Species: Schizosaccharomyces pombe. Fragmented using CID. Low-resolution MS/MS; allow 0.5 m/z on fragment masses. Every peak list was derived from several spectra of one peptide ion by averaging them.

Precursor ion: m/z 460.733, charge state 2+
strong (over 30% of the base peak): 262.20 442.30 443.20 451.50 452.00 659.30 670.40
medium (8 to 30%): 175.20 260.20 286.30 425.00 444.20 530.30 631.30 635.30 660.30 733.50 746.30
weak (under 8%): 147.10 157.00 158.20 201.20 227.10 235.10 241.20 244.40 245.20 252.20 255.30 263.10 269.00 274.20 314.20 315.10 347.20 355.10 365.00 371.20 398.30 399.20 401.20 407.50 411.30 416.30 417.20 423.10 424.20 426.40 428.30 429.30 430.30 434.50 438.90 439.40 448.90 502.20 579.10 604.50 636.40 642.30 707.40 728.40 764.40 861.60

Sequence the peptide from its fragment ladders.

Precursor: m/z 460.733; charge: 2+; neutral mass: 919.451 Da.

y ions in order from the C-terminus, measured from water plus a proton (19.018):
y1 175.20: +156.18 = R
y2 262.20: +87.00 = S
y(n) 635.30: +373.10 = a gap, not read here
y(n) 764.40: +129.10 = E
Subtract the last y ion from the whole peptide (MH+): 156.06 = R

We read the b series from the N-terminus, starting from a proton (1.007):
b2 286.30: +285.29 = a gap (could be E + R, or V + W, in either order)
b4 530.30: +244.00 = a gap (could be D + E, or F + P, or L/I + M, or M(+15.99) + P, in either order)
b5 659.30: +129.00 = E
b6 746.30: +87.00 = S
Going from the last b ion to the whole peptide (MH+ minus water): 156.15 = R

Sequence with mass gaps: RE[244.00]ESR.

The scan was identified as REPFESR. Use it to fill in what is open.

244.00: PF, 244.121 by calculation
The peptide's calculated mass is 919.451 Da.

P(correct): 0.95
Peak assignments: {"158.20": "y1-NH3", "175.20": "y1", "262.20": "y2", "286.30": "b2", "451.50": "p-H2O++", "530.30": "b4", "631.30": "a5", "635.30": "y5", "636.40": "y5 iso1", "642.30": "b5-NH3", "659.30": "b5", "660.30": "b5 iso1", "728.40": "b6-H2O", "746.30": "b6", "764.40": "y6"}